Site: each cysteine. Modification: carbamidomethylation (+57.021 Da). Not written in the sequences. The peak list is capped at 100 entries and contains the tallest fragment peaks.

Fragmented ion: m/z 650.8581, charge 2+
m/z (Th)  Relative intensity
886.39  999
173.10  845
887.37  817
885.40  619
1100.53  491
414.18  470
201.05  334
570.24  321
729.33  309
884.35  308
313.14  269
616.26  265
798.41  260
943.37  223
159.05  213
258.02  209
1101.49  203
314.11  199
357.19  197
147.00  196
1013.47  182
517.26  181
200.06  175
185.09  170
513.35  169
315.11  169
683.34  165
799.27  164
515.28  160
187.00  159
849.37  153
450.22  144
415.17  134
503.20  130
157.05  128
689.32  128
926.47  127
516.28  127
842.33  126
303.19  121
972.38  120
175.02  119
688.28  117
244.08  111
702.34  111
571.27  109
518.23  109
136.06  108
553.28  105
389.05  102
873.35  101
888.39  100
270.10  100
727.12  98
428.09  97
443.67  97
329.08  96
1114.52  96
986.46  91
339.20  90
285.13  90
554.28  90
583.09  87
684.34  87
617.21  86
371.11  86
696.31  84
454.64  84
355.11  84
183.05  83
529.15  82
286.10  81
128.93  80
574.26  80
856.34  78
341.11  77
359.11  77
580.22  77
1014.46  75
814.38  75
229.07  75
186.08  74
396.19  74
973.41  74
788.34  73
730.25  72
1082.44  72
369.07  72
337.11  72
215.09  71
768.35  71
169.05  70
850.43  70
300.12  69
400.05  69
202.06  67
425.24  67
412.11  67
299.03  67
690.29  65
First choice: SLSSQDLGVGPLK
Confidence: 99%
Other possibilities: none found
Precursor error: -1.4 ppm | Intensity explained: 33% | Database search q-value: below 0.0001 | Protein match: Uncharacterized protein (Tery_3953, Q10XP4) | Protein positions: 524-536 | Taxon: Trichodesmium erythraeum
Peaks accounted for: 173.10: a2, 1100.53: y11, 414.18: y4, 201.05: b2, 570.24: y6, 798.41: y8, 1101.49: y11 isotope, 357.19: y3, 147.00: y1, 1013.47: y10, 513.35: y5, 683.34: y7, 799.27: y8 isotope, 415.17: y4 isotope, 503.20: b5, 926.47: y9, 571.27: y6 isotope, 553.28: y6-NH3, 270.10: b3-H2O, 339.20: y3-H2O, 684.34: y7 isotope, 183.05: b2-H2O, 1014.46: y10 isotope, 396.19: y4-H2O, 788.34: b8, 1082.44: y11-H2O

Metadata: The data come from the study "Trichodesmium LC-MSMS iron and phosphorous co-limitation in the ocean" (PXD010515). The biological source of the sample is Trichodesmium erythraeum IMS101. Recorded for this sample: strain: IMS101. Proteins were cut into peptides with trypsin. Mass spectrometer used: Orbitrap Fusion. Low-resolution MS/MS; allow 0.5 m/z on fragment masses.